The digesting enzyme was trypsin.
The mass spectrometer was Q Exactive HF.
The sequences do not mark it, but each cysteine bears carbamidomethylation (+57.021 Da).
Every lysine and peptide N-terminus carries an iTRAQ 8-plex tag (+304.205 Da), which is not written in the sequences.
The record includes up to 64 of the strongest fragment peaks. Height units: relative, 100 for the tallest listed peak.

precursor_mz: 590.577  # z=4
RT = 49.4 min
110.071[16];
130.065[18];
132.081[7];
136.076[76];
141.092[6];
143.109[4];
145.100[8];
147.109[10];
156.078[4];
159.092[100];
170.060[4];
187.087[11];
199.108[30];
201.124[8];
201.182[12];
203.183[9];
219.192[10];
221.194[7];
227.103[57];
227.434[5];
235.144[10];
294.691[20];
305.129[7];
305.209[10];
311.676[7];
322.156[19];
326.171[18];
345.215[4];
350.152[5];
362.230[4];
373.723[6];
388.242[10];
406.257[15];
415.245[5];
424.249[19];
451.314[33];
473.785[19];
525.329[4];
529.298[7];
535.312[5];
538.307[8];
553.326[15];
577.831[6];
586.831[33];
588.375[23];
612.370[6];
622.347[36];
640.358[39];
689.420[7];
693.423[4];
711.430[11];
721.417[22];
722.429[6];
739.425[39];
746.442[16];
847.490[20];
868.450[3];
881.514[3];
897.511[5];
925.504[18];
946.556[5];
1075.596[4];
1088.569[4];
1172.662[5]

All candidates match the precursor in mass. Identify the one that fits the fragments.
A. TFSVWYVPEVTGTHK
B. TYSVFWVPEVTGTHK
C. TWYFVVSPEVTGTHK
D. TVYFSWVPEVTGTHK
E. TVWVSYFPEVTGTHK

A; TFSVWYVPEVTGTHK.

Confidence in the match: 99%
Peak labels:
159.092: immonium W
136.076: immonium Y
227.103: internal PE
739.425: b4+
640.358: b3+
622.347: b3-H2O+
451.314: y1+
586.831: y8++
199.108: internal PE-CO
588.375: y2+
721.417: b4-H2O+
847.490: y5+
294.691: y2++
473.785: y6++
424.249: y5++
326.171: internal VPE
925.504: b5+
110.071: immonium H
746.442: y4+
553.326: b2+
406.257: b1+
711.430: a4+
305.209: tag ion
538.307: y7++
201.124: internal VT
689.420: y3+
529.298: y7-H2O++
612.370: a3+
373.723: y4++
577.831: y8-H2O++
897.511: a5+
1172.662: y8+
946.556: y6+
415.245: y5-H2O++
535.312: b2-H2O+
1088.569: b6+
525.329: a2+
345.215: y3++
1075.596: y7+